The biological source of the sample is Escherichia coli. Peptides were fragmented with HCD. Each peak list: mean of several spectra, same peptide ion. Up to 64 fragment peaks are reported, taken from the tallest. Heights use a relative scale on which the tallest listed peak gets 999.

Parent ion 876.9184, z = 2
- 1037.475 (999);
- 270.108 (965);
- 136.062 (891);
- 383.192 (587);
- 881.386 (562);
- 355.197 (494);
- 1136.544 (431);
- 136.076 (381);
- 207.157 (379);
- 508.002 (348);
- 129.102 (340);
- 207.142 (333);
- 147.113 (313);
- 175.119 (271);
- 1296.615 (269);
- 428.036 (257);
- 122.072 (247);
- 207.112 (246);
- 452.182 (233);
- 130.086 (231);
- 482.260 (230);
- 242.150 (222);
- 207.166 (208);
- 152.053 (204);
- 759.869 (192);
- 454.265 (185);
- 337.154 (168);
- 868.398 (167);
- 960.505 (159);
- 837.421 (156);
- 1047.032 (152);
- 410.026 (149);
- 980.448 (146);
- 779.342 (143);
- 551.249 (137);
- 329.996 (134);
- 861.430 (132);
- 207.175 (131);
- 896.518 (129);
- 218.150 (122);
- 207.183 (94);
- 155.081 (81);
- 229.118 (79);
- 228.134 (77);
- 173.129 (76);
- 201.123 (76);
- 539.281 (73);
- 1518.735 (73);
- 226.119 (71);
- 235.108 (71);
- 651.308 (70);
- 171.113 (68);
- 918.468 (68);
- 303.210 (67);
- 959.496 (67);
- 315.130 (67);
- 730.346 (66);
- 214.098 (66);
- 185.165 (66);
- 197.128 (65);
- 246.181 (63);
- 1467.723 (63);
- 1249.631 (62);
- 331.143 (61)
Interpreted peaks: 129.102 y1-18, 130.086 y1-17, 136.076 Imm-Y, 147.113 y1, 207.112 a2, 226.119 int APG, 235.108 b2, 270.108 int PGD, 331.143 int GC[Carbamidomethyl]I, 337.154 y3, 383.192 int PGDL, 452.182 y4, 482.260 int PGDLV, 539.281 int PGDLVG, 551.249 y5, 759.869 y15^2, 868.398 precursor-17^2, 881.386 y8, 980.448 y9, 1037.475 y10, 1136.544 y11, 1249.631 y12, 1518.735 y15
First choice: YAPGDLVGVGC[Carbamidomethyl]IVDSCK 99%
Molecular formula: C75H121N19O25S2; Intensity explained: 49%; Cleavages seen: 10 of 16; Organism: Escherichia coli; Order not shown by the fragments: Y1-A2, P3-D5, G10-I12, S15-C16